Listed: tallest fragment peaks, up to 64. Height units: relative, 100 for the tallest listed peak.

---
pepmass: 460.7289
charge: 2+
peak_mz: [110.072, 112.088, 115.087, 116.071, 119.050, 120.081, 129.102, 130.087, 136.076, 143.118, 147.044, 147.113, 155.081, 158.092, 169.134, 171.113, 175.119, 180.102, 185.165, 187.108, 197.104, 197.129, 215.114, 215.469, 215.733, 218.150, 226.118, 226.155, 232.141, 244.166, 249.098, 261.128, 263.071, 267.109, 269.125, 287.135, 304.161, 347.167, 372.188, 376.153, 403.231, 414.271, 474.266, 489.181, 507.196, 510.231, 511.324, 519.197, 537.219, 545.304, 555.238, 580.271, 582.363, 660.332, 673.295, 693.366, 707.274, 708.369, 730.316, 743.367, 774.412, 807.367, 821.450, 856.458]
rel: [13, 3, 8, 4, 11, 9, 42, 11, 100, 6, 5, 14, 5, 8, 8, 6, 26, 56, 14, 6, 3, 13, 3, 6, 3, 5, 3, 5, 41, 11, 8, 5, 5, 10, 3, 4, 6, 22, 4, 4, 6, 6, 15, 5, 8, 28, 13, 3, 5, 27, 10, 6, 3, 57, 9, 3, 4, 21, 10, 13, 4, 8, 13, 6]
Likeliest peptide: LM(+15.99)DAAVER
Confidence in the match: 0.99
Modified residues: oxidation on M2; Chemical formula: C37H65N11O14S; Matched intensity: 24%; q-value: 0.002; Residues the ladder does not order: none
Ions assigned: 112.088 = imm. R-17, 158.092 = y1-17, 175.119 = y1, 197.129 = b2-64, 261.128 = b2, 287.135 = y2-17, 304.161 = y2, 376.153 = b3, 403.231 = y3, 474.266 = y4, 545.304 = y5, 660.332 = y6, 743.367 = y7-64, 807.367 = y7

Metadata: Origin (species): Brachypodium distachyon. Recorded for this sample: material: leaf; health: healthy; extract: co-immunoprecipitation eluate, in-gel trypsin digest. For digestion, trypsin was used. The experiment used Q Exactive HF as its mass spectrometer. Fragment peaks have been charge-reduced to 1+ wherever their charge could be determined.